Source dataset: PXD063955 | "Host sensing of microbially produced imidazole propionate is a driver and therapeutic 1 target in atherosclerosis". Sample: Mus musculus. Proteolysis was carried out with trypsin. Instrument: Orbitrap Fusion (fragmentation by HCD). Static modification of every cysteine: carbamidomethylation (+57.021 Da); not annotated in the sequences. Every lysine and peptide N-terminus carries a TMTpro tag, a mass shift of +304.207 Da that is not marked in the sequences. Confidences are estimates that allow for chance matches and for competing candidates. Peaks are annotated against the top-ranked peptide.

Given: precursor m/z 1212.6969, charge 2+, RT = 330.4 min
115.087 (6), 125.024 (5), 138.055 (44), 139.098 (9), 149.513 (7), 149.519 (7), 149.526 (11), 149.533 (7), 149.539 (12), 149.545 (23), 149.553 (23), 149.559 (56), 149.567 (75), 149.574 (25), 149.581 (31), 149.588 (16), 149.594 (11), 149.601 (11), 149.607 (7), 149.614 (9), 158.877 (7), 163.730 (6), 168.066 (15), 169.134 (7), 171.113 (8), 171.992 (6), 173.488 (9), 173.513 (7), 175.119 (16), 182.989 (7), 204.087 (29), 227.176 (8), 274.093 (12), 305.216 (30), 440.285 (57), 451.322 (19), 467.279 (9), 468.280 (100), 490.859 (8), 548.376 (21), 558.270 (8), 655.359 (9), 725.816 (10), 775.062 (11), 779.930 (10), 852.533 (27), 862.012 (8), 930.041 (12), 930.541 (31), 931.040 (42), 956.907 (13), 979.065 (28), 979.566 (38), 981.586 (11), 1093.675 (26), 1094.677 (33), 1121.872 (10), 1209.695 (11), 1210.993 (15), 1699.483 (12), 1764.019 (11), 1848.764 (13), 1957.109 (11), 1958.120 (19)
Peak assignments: y(1) = 175.119, whole tag = 305.216, a(1) = 440.285, b(1) = 468.280, y(8) = 852.533, y(17)(2+) = 930.541, y(17)(2+)+i = 931.040, y(18)(2+) = 979.065, y(18)(2+)+i = 979.566, y(9) = 981.586, y(10) = 1094.677, y(11) = 1209.695, y(18) = 1957.109, y(18)+i = 1958.120
Call: YPPPTELLDLQ[Deamidated]PLPVSALR (medium)